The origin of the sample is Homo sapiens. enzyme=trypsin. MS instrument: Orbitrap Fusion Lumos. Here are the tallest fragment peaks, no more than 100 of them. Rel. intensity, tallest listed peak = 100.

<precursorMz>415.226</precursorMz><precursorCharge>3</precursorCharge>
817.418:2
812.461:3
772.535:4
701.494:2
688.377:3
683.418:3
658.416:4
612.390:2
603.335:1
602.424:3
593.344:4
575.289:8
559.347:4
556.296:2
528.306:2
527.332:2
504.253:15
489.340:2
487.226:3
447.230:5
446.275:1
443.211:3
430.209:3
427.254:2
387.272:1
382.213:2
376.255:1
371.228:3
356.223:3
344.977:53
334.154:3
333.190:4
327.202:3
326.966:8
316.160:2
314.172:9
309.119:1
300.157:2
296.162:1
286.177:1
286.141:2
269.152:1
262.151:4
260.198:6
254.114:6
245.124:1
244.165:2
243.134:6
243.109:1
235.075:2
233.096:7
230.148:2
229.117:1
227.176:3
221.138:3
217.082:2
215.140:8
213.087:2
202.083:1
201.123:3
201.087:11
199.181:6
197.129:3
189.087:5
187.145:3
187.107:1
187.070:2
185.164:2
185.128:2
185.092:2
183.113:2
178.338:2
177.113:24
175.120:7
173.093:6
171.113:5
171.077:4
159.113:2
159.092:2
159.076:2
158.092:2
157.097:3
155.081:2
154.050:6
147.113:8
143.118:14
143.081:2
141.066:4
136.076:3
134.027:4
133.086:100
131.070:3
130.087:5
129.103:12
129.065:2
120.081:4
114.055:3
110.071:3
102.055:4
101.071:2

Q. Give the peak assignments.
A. y1 +R = 175.120; y2 +S = 262.151; y3 +A = 333.190; y4 +N = 447.230; y5 +G = 504.253; y6 +A = 575.289; y7 +L = 688.377; y8 +E = 817.418; b2 +AE = 201.087; b3 +I = 314.172; b4 +L = 427.254; b5 +E = 556.296; y1-NH3 = 158.092; y2-NH3 = 245.124; y3-NH3 = 316.160; y4-NH3 = 430.209; y5-NH3 = 487.226; b3-H2O = 296.162; a2 = 173.093; a3 = 286.177; a5 = 528.306; imm E = 102.055

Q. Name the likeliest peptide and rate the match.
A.
1. AEILELAGNASR	99%

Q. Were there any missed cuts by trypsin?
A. None were missed.

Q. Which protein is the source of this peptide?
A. Histone H2A type 1-A (H2AC1, Q96QV6), residues 61 to 72.